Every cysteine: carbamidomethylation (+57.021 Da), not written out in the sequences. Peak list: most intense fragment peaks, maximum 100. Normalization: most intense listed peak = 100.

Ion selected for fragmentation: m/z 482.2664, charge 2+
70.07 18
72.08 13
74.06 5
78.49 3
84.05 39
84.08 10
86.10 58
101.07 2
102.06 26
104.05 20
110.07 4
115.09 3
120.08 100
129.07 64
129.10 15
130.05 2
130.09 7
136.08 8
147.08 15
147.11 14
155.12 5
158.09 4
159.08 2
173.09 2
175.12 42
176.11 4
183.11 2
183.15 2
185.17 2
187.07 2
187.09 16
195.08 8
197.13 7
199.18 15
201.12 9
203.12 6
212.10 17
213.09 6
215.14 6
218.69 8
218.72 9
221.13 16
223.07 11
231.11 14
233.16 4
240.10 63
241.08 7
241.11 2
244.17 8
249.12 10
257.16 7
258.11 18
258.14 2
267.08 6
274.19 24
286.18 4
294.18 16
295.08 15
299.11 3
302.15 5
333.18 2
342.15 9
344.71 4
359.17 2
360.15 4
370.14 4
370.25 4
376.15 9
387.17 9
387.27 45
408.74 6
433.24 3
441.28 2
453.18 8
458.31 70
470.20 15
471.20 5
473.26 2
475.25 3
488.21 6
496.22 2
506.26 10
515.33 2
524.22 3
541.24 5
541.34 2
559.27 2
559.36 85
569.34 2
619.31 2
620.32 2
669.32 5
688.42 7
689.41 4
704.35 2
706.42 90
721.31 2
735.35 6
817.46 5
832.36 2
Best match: EQFTALVR
Reliability: high
Lower-ranked matches: none in contention
Chemical formula: C43H70N12O13
Monoisotopic mass: 962.5185 Da
Precursor error: -0.3 ppm
Intensity explained: 61%
Bonds covered: 6 of 7
Source protein: Chitinase-like protein Idgf2 (Idgf2, Q9V3D4)
Residues: 191-198
What each peak is: imm(V) 72.08, imm(T) 74.06, imm(E-H2O) 84.05, imm(L/I) 86.10, imm(Q) 101.07, a1 102.06, imm(F) 120.08, y1-NH3 158.09, internal TA 173.09, y1 175.12, internal FT-CO 221.13, internal FT-H2O 231.11, b2-H2O 240.10, internal FT 249.12, y2-NH3 257.16, b2 258.11, y2 274.19, internal TAL 286.18, y6-H2O^2 344.71, y3-NH3 370.25, b3-H2O 387.17, y3 387.27, y7-H2O^2 408.74, internal FTAL 433.24, y4-NH3 441.28, y4 458.31, prec-H2O^2 473.26, b4-H2O 488.21, y5 559.36, y6-H2O 688.42, y6 706.42, y7-NH3 817.46

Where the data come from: The analysed material came from Drosophila melanogaster. The digesting enzyme was trypsin. Data were collected with HCD fragmentation on Q Exactive HF.